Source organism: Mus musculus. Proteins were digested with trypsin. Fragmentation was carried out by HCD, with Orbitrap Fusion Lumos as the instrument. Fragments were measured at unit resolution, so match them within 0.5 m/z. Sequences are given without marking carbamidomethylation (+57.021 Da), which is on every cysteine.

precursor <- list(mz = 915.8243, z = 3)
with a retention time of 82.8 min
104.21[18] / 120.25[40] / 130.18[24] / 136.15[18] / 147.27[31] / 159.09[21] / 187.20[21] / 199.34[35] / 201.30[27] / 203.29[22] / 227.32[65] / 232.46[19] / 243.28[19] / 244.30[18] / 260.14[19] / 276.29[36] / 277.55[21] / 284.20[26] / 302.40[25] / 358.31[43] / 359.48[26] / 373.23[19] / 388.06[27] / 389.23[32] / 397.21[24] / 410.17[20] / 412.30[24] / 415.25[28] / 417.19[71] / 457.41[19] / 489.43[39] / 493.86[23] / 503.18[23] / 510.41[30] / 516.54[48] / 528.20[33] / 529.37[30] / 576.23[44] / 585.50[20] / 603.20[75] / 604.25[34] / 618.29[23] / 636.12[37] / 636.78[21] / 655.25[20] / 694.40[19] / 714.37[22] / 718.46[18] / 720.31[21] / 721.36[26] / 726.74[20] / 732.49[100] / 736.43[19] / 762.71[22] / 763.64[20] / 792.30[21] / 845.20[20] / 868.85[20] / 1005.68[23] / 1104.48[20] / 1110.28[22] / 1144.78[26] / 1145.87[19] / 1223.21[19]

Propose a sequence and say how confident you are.
EATLILARPDAYSSLGELLESVNQR (99%)

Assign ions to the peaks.
ion	m/z
y_3+	417.19
y_4+	516.54
y_5+	603.20
y_6+	732.49
y_10+	1144.78
b_2+	201.30
b_4+	415.25
b_5+	528.20
b_11++	576.23
y_6-H2O+	714.37
b_3-H2O+	284.20
b_4-H2O+	397.21
b_5-H2O+	510.41
b_7-H2O+	694.40
y_5++ or b_3+	302.40
Y immonium	136.15
y_5+ iso1	604.25
y_10+ iso1	1145.87

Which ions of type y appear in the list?
y3, y4, y5, y6 and y10.

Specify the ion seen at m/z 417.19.
Identity of m/z 417.19: y_3+ - the last 3 residues (NQR), charge 1+.